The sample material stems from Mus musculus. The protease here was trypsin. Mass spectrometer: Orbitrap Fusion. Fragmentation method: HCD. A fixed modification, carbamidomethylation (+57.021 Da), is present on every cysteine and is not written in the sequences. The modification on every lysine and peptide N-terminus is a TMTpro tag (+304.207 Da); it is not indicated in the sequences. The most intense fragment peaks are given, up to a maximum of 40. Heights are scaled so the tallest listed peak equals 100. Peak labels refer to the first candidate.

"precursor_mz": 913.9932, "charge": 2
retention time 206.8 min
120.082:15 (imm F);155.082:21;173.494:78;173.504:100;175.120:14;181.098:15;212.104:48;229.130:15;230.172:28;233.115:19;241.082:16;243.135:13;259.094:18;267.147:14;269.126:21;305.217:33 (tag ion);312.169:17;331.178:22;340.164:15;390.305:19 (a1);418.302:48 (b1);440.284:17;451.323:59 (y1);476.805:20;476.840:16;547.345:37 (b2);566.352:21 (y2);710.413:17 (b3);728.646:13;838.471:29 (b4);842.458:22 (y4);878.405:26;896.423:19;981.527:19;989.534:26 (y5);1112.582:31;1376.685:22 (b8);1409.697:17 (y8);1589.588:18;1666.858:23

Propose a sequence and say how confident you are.
- IEYQFFEDK, probability 0.99